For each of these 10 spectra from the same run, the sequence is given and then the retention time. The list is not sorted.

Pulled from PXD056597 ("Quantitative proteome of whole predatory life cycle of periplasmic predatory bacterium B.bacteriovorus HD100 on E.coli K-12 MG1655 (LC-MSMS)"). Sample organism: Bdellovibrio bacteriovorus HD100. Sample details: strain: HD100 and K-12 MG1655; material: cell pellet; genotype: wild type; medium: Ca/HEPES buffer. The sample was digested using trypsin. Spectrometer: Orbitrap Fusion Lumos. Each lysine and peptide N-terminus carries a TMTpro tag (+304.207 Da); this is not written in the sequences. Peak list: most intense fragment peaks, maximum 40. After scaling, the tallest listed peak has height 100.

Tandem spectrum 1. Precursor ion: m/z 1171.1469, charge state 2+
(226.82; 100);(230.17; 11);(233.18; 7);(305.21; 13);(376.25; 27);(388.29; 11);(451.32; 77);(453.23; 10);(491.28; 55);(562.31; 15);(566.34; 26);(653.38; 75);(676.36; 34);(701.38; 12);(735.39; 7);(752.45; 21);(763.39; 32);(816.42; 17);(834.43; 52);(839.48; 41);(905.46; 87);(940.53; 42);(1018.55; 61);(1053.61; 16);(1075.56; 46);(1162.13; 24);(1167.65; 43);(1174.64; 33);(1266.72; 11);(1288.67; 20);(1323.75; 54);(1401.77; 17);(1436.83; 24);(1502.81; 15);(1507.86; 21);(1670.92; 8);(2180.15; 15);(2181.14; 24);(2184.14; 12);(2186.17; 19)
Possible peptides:
  ADANSAALGVNLTSVSDK (prob. 99%)
Identified fragments:
| m/z | ion |
|---|---|
| 305.21 | tag ion |
| 376.25 | b1 |
| 451.32 | y1 |
| 491.28 | b2 |
| 562.31 | b3 |
| 566.34 | y2 |
| 653.38 | y3 |
| 676.36 | b4 |
| 735.39 | a5 |
| 752.45 | y4 |
| 763.39 | b5 |
| 816.42 | b6-H2O |
| 834.43 | b6 |
| 839.48 | y5 |
| 905.46 | b7 |
| 940.53 | y6 |
| 1018.55 | b8 |
| 1053.61 | y7 |
| 1075.56 | b9 |
| 1162.13 | prec-H2O^2 |
| 1167.65 | y8 |
| 1174.64 | b10 |
| 1266.72 | y9 |
| 1288.67 | b11 |
| 1323.75 | y10 |
| 1401.77 | b12 |
| 1436.83 | y11 |
| 1502.81 | b13 |
| 1507.86 | y12 |
| 1670.92 | b15-H2O |
Recorded at 68.9 min

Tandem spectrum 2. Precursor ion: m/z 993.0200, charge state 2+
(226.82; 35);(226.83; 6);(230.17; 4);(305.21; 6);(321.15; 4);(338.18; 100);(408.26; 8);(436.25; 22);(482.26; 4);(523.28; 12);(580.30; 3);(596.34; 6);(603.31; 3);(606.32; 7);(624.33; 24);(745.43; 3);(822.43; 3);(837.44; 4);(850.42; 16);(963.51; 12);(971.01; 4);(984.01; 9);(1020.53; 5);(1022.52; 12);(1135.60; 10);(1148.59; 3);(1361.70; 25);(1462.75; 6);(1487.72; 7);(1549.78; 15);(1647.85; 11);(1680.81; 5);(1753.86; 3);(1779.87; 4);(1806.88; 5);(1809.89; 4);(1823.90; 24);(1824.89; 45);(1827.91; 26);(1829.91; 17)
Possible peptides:
  MSTPEIGQGTLIDYR (prob. 99%)
Identified fragments:
| m/z | ion |
|---|---|
| 305.21 | tag ion |
| 321.15 | y2-NH3 |
| 338.18 | y2 |
| 408.26 | a1 |
| 436.25 | b1 |
| 523.28 | b2 |
| 596.34 | a3 |
| 606.32 | b3-H2O |
| 624.33 | b3 |
| 822.43 | a5 |
| 837.44 | y7 |
| 850.42 | b5 |
| 963.51 | b6 |
| 984.01 | prec-H2O^2 |
| 1020.53 | b7 |
| 1022.52 | y9 |
| 1135.60 | y10 |
| 1148.59 | b8 |
| 1361.70 | y12 |
| 1462.75 | y13 |
| 1549.78 | y14 |
| 1647.85 | b13 |
Recorded at 71.9 min

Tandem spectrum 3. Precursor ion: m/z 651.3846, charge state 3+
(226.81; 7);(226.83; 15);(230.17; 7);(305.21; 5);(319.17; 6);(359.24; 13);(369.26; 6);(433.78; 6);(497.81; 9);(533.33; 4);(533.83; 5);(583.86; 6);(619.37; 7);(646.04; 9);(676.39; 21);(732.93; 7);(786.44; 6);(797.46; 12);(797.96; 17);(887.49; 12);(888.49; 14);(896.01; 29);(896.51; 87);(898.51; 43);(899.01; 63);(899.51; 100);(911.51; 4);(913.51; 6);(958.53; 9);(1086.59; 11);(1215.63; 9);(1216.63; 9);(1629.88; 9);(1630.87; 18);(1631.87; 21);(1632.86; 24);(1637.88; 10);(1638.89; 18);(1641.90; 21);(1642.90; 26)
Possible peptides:
  KEQATANLEIAR (prob. 99%)
Identified fragments:
| m/z | ion |
|---|---|
| 305.21 | tag ion |
| 359.24 | y3 |
| 369.26 | b1^2 |
| 433.78 | b2^2 |
| 497.81 | b3^2 |
| 533.33 | b4^2 |
| 533.83 | b4^2 13C |
| 583.86 | b5^2 |
| 619.37 | b6^2 |
| 676.39 | b7^2 |
| 732.93 | b8^2 |
| 786.44 | y7 |
| 797.46 | b9^2 |
| 797.96 | b9^2 13C |
| 887.49 | y8 |
| 958.53 | y9 |
| 1086.59 | y10 |
| 1215.63 | y11 |
| 1216.63 | y11 13C |
Recorded at 50.0 min

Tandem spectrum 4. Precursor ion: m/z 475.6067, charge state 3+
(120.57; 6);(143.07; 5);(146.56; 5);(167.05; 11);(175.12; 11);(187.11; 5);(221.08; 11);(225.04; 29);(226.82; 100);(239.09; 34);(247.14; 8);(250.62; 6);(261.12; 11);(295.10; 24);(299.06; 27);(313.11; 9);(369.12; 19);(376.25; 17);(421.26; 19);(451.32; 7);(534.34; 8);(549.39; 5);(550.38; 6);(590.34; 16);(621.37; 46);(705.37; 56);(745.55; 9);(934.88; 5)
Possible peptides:
  AVDDVSLFVR (prob. 99%)
Identified fragments:
| m/z | ion |
|---|---|
| 175.12 | y1 |
| 376.25 | b1 |
| 421.26 | y3 |
| 534.34 | y4 |
| 590.34 | b3 |
| 621.37 | y5 |
| 705.37 | b4 |
Recorded at 76.0 min

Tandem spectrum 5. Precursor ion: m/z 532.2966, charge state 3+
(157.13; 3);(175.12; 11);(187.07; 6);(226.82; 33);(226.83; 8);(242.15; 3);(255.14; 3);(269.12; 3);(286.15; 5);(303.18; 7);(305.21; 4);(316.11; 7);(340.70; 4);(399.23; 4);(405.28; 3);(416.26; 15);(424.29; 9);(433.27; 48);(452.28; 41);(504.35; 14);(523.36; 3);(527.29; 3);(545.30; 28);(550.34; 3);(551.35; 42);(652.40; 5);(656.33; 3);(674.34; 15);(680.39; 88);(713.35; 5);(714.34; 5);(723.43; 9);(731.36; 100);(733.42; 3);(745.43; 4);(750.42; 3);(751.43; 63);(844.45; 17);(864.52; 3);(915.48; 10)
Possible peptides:
  FVEALGEELQR (prob. 99%)
Identified fragments:
| m/z | ion |
|---|---|
| 175.12 | y1 |
| 187.07 | int(GE) |
| 242.15 | int(LQ) |
| 286.15 | y2-NH3 |
| 303.18 | y2 |
| 305.21 | tag ion |
| 316.11 | int(GEE) |
| 399.23 | y3-NH3 |
| 416.26 | y3 |
| 424.29 | a1 |
| 452.28 | b1 |
| 523.36 | a2 |
| 527.29 | y4-H2O |
| 545.30 | y4 |
| 551.35 | b2 |
| 652.40 | a3 |
| 656.33 | y5-H2O |
| 674.34 | y5 |
| 680.39 | b3 |
| 713.35 | y6-H2O |
| 714.34 | y6-NH3 |
| 723.43 | a4 |
| 731.36 | y6 |
| 733.42 | b4-H2O |
| 751.43 | b4 |
| 844.45 | y7 |
| 915.48 | y8 |
Recorded at 82.5 min

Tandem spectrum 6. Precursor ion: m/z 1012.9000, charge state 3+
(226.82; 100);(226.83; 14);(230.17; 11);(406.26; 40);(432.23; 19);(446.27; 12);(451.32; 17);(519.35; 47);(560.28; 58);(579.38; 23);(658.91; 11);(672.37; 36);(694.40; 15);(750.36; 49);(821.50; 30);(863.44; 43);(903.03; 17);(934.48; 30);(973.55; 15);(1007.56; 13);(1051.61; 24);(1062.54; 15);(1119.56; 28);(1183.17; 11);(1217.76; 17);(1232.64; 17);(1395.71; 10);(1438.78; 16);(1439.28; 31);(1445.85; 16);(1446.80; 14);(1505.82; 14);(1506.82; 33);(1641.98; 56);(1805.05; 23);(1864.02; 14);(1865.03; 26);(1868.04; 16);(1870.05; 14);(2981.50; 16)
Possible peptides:
  DSENIAQGIYPVEVLKPETVAR (prob. 99%)
Identified fragments:
| m/z | ion |
|---|---|
| 446.27 | y4 |
| 658.91 | y9^2 |
| 672.37 | y6 |
| 750.36 | b4 |
| 821.50 | y12^2 |
| 863.44 | b5 |
| 903.03 | y13^2 |
| 934.48 | b6 |
| 1062.54 | b7 |
| 1119.56 | b8 |
| 1183.17 | b16^2 |
| 1217.76 | y8 |
| 1232.64 | b9 |
| 1395.71 | b10 |
| 1641.98 | y12 |
| 1805.05 | y13 |
Apparently also in the isolation window: TLPVEEPLFDQK [z=2] - y1 451.32, b2 519.35, y2 579.38, y3 694.40, b6 973.55, y6 1051.61, y10 1505.82
Recorded at 79.9 min

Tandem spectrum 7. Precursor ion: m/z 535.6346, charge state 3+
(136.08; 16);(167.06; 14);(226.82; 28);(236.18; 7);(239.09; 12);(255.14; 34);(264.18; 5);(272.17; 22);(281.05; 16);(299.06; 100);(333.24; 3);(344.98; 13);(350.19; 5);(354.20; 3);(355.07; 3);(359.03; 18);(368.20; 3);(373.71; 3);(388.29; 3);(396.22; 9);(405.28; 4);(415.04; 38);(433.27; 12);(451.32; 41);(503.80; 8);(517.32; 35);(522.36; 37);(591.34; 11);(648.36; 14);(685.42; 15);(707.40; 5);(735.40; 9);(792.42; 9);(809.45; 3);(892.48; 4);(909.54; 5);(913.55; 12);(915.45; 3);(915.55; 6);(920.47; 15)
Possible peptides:
  QTGGSGQYAK (prob. 99%)
Identified fragments:
| m/z | ion |
|---|---|
| 136.08 | immonium Y |
| 405.28 | a1 |
| 433.27 | b1 |
| 451.32 | y1 |
| 522.36 | y2 |
| 591.34 | b3 |
| 648.36 | b4 |
| 685.42 | y3 |
| 707.40 | a5 |
| 735.40 | b5 |
| 792.42 | b6 |
| 892.48 | a7 |
| 920.47 | b7 |
Recorded at 36.1 min

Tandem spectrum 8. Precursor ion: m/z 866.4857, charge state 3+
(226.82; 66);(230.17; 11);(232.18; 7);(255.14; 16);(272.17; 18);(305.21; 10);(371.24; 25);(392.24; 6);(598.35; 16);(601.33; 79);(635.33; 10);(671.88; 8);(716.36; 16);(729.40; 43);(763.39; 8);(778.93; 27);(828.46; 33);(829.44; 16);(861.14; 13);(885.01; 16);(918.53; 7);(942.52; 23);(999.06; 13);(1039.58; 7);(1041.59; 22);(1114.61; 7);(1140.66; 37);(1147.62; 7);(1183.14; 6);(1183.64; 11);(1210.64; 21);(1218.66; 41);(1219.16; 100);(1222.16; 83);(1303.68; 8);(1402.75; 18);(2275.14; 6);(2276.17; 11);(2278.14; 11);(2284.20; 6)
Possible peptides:
  SENQKFDVVLIDTEVPR (prob. 99%)
Identified fragments:
| m/z | ion |
|---|---|
| 255.14 | y2-NH3 |
| 272.17 | y2 |
| 305.21 | tag ion |
| 371.24 | y3 |
| 392.24 | b1 |
| 598.35 | b5^2 |
| 601.33 | y5 |
| 635.33 | b3 |
| 671.88 | b6^2 |
| 716.36 | y6 |
| 729.40 | b7^2 |
| 763.39 | b4 |
| 778.93 | b8^2 |
| 828.46 | b9^2 |
| 829.44 | y7 |
| 885.01 | b10^2 |
| 942.52 | y8 |
| 999.06 | b12^2 |
| 1041.59 | y9 |
| 1140.66 | y10 |
| 1402.75 | y12 |
Recorded at 77.5 min

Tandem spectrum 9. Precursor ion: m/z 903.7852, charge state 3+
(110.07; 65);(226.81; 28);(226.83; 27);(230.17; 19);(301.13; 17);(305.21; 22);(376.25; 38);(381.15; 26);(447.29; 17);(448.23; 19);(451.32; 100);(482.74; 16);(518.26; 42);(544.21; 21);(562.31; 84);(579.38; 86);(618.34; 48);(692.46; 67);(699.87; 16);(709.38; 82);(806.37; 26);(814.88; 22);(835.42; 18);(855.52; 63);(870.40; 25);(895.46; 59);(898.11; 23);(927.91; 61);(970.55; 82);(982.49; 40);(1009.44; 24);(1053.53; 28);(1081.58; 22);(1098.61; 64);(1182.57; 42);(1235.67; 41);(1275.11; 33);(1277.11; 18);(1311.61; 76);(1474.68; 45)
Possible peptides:
  AADFWSAEEYHQDYLQK (prob. 99%)
Identified fragments:
| m/z | ion |
|---|---|
| 110.07 | immonium H |
| 301.13 | int(YH) |
| 305.21 | tag ion |
| 376.25 | b1 |
| 381.15 | int(HQD) |
| 447.29 | b2 |
| 451.32 | y1 |
| 544.21 | int(YHQD) |
| 562.31 | b3 |
| 579.38 | y2 |
| 618.34 | y7^2 |
| 692.46 | y3 |
| 699.87 | y8^2 |
| 709.38 | b4 |
| 806.37 | b11^2 |
| 855.52 | y4 |
| 870.40 | b12^2 |
| 895.46 | b5 |
| 898.11 | prec-NH3^3 |
| 927.91 | b13^2 |
| 970.55 | y5 |
| 982.49 | b6 |
| 1009.44 | b14^2 |
| 1053.53 | b7 |
| 1081.58 | y6-NH3 |
| 1098.61 | y6 |
| 1182.57 | b8 |
| 1235.67 | y7 |
| 1311.61 | b9 |
| 1474.68 | b10 |
Recorded at 73.9 min

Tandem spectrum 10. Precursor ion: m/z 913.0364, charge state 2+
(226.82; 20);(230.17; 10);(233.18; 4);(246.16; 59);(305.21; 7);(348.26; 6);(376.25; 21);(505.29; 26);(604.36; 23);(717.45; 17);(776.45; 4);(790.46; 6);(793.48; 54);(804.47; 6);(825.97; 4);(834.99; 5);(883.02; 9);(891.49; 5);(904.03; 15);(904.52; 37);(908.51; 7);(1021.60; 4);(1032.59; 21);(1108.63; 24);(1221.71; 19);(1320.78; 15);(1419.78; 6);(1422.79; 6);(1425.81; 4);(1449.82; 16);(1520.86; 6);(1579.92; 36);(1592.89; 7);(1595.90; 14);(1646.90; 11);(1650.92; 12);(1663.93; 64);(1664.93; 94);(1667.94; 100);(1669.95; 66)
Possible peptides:
  AEVISIDKDAR (prob. 99%)
Identified fragments:
| m/z | ion |
|---|---|
| 246.16 | y2 |
| 305.21 | tag ion |
| 348.26 | a1 |
| 376.25 | b1 |
| 505.29 | b2 |
| 604.36 | b3 |
| 717.45 | b4 |
| 776.45 | y4-NH3 |
| 790.46 | b9^2 |
| 793.48 | y4 |
| 804.47 | b5 |
| 825.97 | b10^2 |
| 891.49 | y5-NH3 |
| 904.03 | prec-H2O^2 |
| 904.52 | prec-NH3^2 |
| 908.51 | y5 |
| 1021.60 | y6 |
| 1032.59 | b7 |
| 1108.63 | y7 |
| 1221.71 | y8 |
| 1320.78 | y9 |
| 1449.82 | y10 |
| 1579.92 | b9 |
Recorded at 56.6 min